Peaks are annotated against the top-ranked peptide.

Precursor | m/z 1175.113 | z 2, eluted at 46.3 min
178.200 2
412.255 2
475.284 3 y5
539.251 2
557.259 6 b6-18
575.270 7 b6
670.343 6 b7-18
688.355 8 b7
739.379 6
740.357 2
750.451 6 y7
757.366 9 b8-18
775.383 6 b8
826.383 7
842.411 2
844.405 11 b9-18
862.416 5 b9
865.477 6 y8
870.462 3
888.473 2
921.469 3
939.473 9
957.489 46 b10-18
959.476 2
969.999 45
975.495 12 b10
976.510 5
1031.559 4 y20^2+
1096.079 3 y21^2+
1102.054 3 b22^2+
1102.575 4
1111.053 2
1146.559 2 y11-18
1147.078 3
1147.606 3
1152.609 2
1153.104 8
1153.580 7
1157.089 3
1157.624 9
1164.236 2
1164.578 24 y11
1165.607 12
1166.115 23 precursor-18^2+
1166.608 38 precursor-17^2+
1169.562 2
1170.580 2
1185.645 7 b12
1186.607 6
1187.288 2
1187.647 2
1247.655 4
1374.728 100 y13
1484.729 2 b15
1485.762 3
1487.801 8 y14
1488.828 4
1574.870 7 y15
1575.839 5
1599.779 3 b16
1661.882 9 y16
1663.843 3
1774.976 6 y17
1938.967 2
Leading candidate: TGESTVLSSIPLPSDDFKGTGIK (prob. 99%)
Modifications: none | Monoisotopic mass: 2348.2111 Da | Matched intensity: 66% | Order taken from the database: T1-G2, S4-V6, P11-L12, P13-D15, F17-K18, G19-I22

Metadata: Conditions of this sample: run type: standard. Fragmentation | HCD. No biological sample was used; the peptides were synthesised.